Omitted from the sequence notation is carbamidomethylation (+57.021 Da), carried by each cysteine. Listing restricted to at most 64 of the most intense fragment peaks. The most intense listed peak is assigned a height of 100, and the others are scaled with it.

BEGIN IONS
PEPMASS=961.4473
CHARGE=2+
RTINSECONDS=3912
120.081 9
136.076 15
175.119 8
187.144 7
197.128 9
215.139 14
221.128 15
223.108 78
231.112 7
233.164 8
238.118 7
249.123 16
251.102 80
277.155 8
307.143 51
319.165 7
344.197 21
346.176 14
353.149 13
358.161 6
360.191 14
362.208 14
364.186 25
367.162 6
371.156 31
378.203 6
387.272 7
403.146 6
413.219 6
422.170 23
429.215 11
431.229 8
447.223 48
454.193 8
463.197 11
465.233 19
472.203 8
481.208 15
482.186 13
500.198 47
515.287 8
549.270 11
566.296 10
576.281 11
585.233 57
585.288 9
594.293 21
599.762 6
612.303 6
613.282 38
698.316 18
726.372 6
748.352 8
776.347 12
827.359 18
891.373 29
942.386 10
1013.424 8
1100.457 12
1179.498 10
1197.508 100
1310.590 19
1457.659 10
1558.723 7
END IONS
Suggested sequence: SYLTFLPSADEIYDCK (prob. 99%)
Formula: C87H128N18O29S | Matched intensity: 78% | Protein match: HLA class II histocompatibility antigen, DQ alpha 2 chain (HLA-DQA2, P01906) | Position in protein: 175-190 | Observed mass: 1920.880 Da | Order not shown by the fragments: S1-Y2, C15-K16
Marked peaks: 120.081 F immonium | 136.076 Y immonium | 187.144 LT-CO internal | 197.128 LT-H2O internal | 215.139 LT internal | 221.128 TF-CO internal | 223.108 a2 | 231.112 TF-H2O internal | 249.123 TF internal | 251.102 b2 | 277.155 YL internal | 307.143 y2 | 344.197 LTF-H2O internal | 346.176 b3-H2O | 358.161 DEI internal | 360.191 YLT-H2O internal | 362.208 LTF internal | 364.186 b3 | 371.156 PSAD internal | 378.203 YLT internal | 403.146 SADE internal | 422.170 y3 | 447.223 b4-H2O | 465.233 b4 | 500.198 PSADE internal | 585.233 y4 | 594.293 b5-H2O | 612.303 b5 | 613.282 PSADEI internal | 698.316 y5 | 827.359 y6 | 942.386 y7 | 1013.424 y8 | 1100.457 y9 | 1179.498 y10-H2O | 1197.508 y10 | 1310.590 y11 | 1457.659 y12

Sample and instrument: The sample under study is from Homo sapiens. The sample: clinical group: histologically normal; time: adult; material: monocytes; extract: basic reversed-phase peptide fractionation; method: basic reversed-phase fractionation, LTQ Orbitrap Elite; fraction: 22. Spectra were acquired by HCD fragmentation.